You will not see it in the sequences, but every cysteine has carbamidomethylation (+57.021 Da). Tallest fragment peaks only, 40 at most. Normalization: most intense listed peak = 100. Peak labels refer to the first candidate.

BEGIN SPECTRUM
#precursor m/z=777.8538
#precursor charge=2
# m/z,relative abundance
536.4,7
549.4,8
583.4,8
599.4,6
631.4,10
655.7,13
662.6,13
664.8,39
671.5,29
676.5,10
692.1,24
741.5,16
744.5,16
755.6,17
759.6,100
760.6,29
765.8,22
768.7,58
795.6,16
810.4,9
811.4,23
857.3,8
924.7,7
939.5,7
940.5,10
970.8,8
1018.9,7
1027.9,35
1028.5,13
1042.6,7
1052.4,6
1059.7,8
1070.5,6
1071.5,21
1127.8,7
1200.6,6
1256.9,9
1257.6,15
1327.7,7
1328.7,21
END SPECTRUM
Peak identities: y5 = 583.4, y7 = 795.6, y8 = 924.7, y9 = 1071.5, y9++ = 536.4, y10 = 1200.6, y11 = 1257.6, y12 = 1328.7, y12++ = 664.8, b6 = 631.4, prec-H2O++ = 768.7
Sequence: ILAGEM[+15.9949]EPDEGSYK [0.99]
Modified residues: oxidation on M6 | Mass error: +0.7 ppm | Backbone bonds with an ion: 7 of 13 | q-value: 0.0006 | From protein: ABC transporter ATP-binding protein (NWMN_1303, A0A0H3KCP0) | Precursor neutral mass: 1553.693 Da

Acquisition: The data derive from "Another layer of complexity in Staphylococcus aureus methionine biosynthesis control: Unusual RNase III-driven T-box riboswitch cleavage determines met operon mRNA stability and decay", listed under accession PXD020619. Species of origin: Staphylococcus aureus subsp. aureus str. Newman. Recorded for this sample: strain: Newman; material: cells; medium: chemically defined medium without methionine; treatment: methionine addition after methionine deprivation; dose: 10 mM methionine. The digesting enzyme was trypsin. MS2 resolution: low (0.5 m/z tolerance).